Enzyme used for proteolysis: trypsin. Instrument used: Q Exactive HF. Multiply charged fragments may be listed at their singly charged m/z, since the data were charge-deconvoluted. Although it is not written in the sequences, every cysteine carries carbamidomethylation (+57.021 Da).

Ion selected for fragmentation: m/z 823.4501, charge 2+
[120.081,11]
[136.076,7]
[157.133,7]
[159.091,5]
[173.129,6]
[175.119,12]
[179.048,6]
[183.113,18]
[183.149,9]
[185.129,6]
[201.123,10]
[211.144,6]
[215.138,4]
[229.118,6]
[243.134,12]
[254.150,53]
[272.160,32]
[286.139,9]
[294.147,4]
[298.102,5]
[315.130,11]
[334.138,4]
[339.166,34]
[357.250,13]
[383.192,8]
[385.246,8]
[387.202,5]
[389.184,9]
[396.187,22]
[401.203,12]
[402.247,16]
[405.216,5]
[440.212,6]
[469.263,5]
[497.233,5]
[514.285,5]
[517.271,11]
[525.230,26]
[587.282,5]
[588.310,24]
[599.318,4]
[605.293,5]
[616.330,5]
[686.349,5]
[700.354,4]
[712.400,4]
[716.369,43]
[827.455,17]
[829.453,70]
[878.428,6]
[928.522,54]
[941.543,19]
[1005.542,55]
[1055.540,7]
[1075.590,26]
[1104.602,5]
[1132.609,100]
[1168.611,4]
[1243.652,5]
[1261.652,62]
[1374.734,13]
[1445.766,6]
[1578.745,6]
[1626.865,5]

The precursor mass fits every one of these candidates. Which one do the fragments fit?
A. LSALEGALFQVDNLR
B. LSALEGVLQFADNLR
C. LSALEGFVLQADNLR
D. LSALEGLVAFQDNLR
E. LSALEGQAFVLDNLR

Select C (LSALEGFVLQADNLR).

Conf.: 99%
Peaks accounted for: 120.081 F immonium, 157.133 int AL-CO, 173.129 a(2), 175.119 y(1), 183.113 b(2)-H2O, 185.129 int AL, 201.123 b(2), 215.138 int LE-CO, 243.134 int LE, 254.150 b(3)-H2O, 272.160 b(3), 315.130 int QAD, 334.138 int EGF, 357.250 a(4), 385.246 b(4), 401.203 int SALE, 402.247 y(3), 514.285 b(5), 517.271 y(4), 588.310 y(5), 716.369 y(6), 829.453 y(7), 928.522 y(8), 1075.590 y(9), 1132.609 y(10), 1243.652 y(11)-H2O, 1261.652 y(11), 1374.734 y(12), 1445.766 y(13)